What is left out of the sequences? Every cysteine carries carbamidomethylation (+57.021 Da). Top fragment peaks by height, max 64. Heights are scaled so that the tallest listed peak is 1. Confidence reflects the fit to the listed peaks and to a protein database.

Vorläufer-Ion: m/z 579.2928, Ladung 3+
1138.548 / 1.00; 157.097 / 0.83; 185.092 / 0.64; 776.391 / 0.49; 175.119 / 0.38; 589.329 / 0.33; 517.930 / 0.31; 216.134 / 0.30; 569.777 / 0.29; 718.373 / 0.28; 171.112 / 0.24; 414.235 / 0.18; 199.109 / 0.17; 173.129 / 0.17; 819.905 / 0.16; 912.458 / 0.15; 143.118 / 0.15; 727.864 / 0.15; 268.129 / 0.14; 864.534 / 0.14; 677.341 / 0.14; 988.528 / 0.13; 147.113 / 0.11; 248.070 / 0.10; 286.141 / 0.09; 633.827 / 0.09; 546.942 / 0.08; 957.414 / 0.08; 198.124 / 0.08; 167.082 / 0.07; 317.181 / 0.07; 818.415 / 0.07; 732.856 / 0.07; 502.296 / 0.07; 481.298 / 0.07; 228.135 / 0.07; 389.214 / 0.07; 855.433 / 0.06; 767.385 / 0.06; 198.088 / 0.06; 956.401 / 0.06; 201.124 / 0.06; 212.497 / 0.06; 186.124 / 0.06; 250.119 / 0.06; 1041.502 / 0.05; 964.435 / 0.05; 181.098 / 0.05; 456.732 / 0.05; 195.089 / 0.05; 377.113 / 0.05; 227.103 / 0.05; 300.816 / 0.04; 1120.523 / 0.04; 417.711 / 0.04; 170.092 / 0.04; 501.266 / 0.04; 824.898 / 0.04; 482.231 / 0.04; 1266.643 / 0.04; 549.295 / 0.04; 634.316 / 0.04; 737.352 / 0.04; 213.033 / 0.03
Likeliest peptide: PSPTSKPEGHESLVDR
ID confidence: very strong
Competing matches: none
PTMs: none | Mass error: +1.7 ppm | Matched intensity: 80% | Backbone bonds with an ion: 14 of 15 | Neutral mass: 1734.857 Da | Specificity: one end was not made by the enzyme | Residues whose order the peaks leave open: V14-D15
Peak labels: 1138.548 y10, 157.097 a2, 185.092 b2, 776.391 y14^2+, 175.119 y1, 589.329 y5, 517.930 y14^3+, 216.134 int. SK, 569.777 y10^2+, 718.373 y6, 171.112 int. PT-28, 414.235 int. PTSK, 199.109 int. PT, 173.129 int. SL-28, 819.905 y15^2+, 912.458 y8, 727.864 y13^2+, 268.129 int. SPT-18, 677.341 y12^2+, 286.141 int. SPT, 633.827 y11^2+, 546.942 y15^3+, 198.124 int. SK-18, 167.082 b2-18, 317.181 int. TSK, 502.296 y4, 389.214 y3, 855.433 y7, 767.385 y14-18^2+, 201.124 int. SL, 1041.502 y9, 181.098 int. PT-18, 456.732 y8^2+, 195.089 int. GH, 227.103 int. PE, 1266.643 y11

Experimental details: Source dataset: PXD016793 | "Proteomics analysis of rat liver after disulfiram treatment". Taxon: Rattus norvegicus. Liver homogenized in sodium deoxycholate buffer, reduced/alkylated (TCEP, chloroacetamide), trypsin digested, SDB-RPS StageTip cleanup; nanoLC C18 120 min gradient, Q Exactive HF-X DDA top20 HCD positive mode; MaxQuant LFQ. Recorded for this sample: strain: Sprague-Dawley; material: liver; treatment: none (standard diet alone); dose: 0 mg/kg body weight; medium: standard diet; time: 12 weeks. The proteins had been digested by trypsin. MS/MS fragmentation: HCD.